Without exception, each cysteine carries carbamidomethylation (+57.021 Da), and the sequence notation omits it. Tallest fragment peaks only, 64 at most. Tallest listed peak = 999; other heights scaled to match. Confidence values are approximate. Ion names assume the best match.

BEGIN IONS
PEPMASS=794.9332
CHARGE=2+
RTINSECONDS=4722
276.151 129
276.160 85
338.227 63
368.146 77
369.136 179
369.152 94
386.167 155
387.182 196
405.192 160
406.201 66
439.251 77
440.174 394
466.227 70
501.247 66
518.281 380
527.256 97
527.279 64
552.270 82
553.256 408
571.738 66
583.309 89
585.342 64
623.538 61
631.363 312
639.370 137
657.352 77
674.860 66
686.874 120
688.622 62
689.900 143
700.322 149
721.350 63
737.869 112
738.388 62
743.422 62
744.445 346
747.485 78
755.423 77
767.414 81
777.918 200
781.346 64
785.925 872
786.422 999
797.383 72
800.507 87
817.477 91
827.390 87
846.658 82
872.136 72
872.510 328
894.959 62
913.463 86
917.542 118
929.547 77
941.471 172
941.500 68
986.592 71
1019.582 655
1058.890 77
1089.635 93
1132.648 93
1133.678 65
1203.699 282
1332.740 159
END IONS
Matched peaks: [(276.151, "y2 +EK"), (405.192, "y3 +E"), (518.281, "y4 +I"), (631.363, "y5 +L"), (744.445, "y6 +L"), (872.510, "y7 +Q"), (1019.582, "y8 +F"), (1132.648, "y9 +L"), (1203.699, "y10 +A"), (1332.740, "y11 +E"), (386.167, "b3 +QQE"), (387.182, "y3-H2O"), (501.247, "y4-NH3"), (369.136, "b3-NH3"), (440.174, "b4-NH3"), (552.270, "b5-H2O"), (553.256, "b5-NH3"), (700.322, "b6-NH3"), (827.390, "b7-H2O"), (941.471, "b8-NH3"), (785.925, "precursor-H2O^2"), (786.422, "precursor-NH3^2")]
Putative IDs:
1. QQEALFQLLIEEK (0.99)
Monoisotopic mass: 1587.8508 Da | Precursor mass error: +0.6 ppm | Matched intensity: 65% | Backbone bonds with an ion: 10 of 12 | Organism: Homo sapiens | Order taken from the database: E12-K13

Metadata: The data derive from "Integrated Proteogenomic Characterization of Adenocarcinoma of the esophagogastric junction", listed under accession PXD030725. The material is from Homo sapiens. Enzyme used for proteolysis: trypsin. Run on autoflex.